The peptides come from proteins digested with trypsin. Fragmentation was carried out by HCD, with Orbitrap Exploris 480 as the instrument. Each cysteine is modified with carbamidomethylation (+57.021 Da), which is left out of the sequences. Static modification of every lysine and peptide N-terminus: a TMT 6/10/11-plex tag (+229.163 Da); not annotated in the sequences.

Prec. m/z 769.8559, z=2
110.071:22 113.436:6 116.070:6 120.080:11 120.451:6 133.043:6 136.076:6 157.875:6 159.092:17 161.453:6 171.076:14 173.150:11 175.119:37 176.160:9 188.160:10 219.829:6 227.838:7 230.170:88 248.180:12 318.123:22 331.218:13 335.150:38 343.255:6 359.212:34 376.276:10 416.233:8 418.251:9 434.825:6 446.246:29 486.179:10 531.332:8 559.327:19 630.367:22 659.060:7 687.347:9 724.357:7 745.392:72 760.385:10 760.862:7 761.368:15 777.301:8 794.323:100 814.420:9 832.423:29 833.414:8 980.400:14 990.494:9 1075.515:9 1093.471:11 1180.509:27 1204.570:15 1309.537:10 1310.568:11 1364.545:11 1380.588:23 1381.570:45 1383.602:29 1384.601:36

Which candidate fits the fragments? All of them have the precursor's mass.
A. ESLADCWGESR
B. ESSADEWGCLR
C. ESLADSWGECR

ESLADSWGECR, option C. Matched b and y ions by option: 10 for A, 5 for B and 14 for C.

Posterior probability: 0.99
Peaks accounted for:
175.12: y1 +R
335.15: y2 +C
794.32: y6
980.40: y8 +AD
1093.47: y9 +L
1180.51: y10 +S
359.21: b1 +E
446.25: b2 +S
559.33: b3 +L
630.37: b4 +A
745.39: b5 +D
832.42: b6 +S
1075.52: b8 +WG
1204.57: b9 +E
318.12: y2-NH3
777.30: y6-NH3
814.42: b6-H2O
331.22: a1
418.25: a2
531.33: a3
760.86: precursor-H2O(2+)
133.04: immonium C(cam)
159.09: immonium W
230.17: whole tag